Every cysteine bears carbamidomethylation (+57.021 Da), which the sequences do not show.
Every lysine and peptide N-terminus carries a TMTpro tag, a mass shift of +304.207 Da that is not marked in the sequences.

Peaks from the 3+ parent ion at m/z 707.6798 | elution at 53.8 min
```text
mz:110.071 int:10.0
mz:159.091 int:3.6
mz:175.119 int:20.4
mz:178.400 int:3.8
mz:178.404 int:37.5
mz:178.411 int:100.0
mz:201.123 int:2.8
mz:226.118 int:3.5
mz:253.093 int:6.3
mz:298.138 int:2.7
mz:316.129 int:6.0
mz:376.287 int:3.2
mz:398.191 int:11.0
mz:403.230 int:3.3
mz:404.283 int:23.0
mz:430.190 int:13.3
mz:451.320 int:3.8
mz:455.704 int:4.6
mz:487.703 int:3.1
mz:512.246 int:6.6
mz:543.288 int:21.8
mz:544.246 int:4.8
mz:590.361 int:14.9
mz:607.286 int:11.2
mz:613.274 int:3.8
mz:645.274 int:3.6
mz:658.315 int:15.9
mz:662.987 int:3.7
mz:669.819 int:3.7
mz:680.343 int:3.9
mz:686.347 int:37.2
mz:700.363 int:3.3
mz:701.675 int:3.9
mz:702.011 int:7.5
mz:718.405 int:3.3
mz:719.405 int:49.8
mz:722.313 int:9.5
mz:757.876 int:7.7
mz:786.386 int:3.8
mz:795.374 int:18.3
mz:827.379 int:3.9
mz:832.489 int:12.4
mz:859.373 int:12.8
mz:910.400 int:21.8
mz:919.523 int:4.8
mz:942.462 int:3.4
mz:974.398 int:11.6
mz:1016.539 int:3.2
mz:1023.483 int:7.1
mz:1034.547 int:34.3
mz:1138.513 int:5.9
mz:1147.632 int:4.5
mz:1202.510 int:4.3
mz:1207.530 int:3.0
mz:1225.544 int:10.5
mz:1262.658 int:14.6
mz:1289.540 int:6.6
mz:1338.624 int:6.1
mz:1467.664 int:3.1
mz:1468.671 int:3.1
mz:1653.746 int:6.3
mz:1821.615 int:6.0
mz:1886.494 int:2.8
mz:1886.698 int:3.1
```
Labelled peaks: 175.12 y_1 +R, 403.23 y_3 +LD, 607.29 y_5 +GM[Oxidation], 722.31 y_6 +D, 859.37 y_7 +H, 430.19 y_7++, 974.40 y_8 +D, 487.70 y_8++, 544.25 y_9++ +I, 1202.51 y_10 +D, 1289.54 y_11 +S, 645.27 y_11++, 404.28 b_1 +V, 590.36 b_2 +W, 719.41 b_3 +E, 832.49 b_4 +L, 919.52 b_5 +S, 1034.55 b_6 +D, 1147.63 b_7 +I, 1262.66 b_8 +D, 700.36 b_9++ +H, 757.88 b_10++ +D, 786.39 b_11++ +G, 543.29 y_5-CH4SO, 658.32 y_6-CH4SO, 795.37 y_7-CH4SO, 398.19 y_7-CH4SO++, 910.40 y_8-CH4SO, 455.70 y_8-CH4SO++, 1023.48 y_9-CH4SO, 512.25 y_9-CH4SO++, 1138.51 y_10-CH4SO, 1225.54 y_11-CH4SO, 613.27 y_11-CH4SO++, 1338.62 y_12-CH4SO, 1467.66 y_13-CH4SO, 1653.75 y_14-CH4SO, 1016.54 b_6-H2O, 376.29 a_1, 686.35 precursor-CH4SO+++, 701.68 precursor-H2O+++, 201.12 LS internal, 253.09 DH internal, 316.13 WE internal, 110.07 imm(H), 159.09 imm(W), 702.01 precursor-H2O+++ M+1, 1468.67 y_13-CH4SO M+1
Proposed peptide: VWELSDIDHDGM[Oxidation]LDR
Est. probability: 99%
PTMs: oxidation on M12
Chemical formula: C85[13C]7H142N22[15N]2O31S
Calculated mass: 2120.0169 Da
Precursor error: +0.3 ppm
Bonds covered: 13 of 14
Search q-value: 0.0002

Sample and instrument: Taxonomy: Homo sapiens. The sample: strain: HCT116; material: cell lysate; extract: soluble fraction after 48-58 °C heat gradient; multiplexed treatments: water control, O-acetyl-ADP-ribose, ADP-ribose, nicotinamide, NAD, AMP (1 mM each). The peptides come from proteins digested with trypsin. Tandem mass spectra were obtained on Orbitrap Fusion Lumos by means of HCD fragmentation.